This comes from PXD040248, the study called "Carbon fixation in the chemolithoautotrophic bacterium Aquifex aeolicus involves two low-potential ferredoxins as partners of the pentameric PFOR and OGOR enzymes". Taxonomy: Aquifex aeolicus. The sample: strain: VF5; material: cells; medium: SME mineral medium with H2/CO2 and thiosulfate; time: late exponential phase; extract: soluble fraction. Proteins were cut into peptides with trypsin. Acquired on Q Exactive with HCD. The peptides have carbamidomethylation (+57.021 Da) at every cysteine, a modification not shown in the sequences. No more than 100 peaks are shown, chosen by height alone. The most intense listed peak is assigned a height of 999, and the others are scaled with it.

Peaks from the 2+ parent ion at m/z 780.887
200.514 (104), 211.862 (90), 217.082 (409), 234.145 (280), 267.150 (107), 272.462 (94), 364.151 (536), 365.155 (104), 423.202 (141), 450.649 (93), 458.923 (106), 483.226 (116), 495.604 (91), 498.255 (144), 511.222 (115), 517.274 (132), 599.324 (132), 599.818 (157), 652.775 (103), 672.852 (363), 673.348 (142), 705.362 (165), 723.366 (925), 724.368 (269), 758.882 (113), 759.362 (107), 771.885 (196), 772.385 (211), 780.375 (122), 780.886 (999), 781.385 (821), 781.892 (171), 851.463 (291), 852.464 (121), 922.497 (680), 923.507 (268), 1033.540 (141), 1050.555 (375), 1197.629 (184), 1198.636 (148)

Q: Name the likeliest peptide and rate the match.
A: TDFFQAKPQTYSK
Confidence: 99%

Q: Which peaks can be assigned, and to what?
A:
ion	m/z
precursor²⁺	780.886
y6	723.366
precursor²⁺ isotope	781.385
y8	922.497
b3	364.151
b2	217.082
y9	1050.555
y11²⁺	672.852
y7	851.463
y2	234.145
y6 isotope	724.368
y8 isotope	923.507
precursor-NH3²⁺	772.385
precursor-H2O²⁺	771.885
y10	1197.629
precursor²⁺ 2nd isotope	781.892
y6-H2O	705.362
y10 isotope	1198.636
y4	498.255
y11²⁺ isotope	673.348
y9-NH3	1033.540
int(FFQ)	423.202
y9-NH3²⁺	517.274
y10²⁺	599.324
y7 isotope	852.464
a4	483.226
b4	511.222
b3 isotope	365.155

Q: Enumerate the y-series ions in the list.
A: y2, y4, y6, y7, y8, y9, y10 and y11.

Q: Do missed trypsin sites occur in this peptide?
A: None present.